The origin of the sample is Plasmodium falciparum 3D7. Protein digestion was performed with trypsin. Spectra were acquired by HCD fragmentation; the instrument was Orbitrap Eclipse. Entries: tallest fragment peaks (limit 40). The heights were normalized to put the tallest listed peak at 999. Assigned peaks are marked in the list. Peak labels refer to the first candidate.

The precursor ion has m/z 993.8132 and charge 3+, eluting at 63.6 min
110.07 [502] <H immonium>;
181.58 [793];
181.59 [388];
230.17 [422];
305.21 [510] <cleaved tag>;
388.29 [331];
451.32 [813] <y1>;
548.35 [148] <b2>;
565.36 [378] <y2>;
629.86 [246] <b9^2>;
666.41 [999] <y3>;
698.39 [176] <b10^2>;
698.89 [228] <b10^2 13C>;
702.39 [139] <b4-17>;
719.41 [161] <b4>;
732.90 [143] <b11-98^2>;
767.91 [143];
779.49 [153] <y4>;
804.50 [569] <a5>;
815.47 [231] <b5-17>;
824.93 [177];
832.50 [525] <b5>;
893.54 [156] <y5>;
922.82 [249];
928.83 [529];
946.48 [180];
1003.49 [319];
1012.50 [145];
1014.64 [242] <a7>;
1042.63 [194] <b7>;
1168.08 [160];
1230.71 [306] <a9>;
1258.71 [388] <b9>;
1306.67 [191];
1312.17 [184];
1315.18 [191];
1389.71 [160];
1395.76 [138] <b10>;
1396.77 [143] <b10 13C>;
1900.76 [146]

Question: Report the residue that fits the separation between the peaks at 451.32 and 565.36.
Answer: With a residue mass of 114.04, asparagine (N) matches the gap of 114.04.

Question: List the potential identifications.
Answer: (tmtpro)-SRNGLPLSEHS(ph)S(ph)NENNITNK(tmtpro) [99%]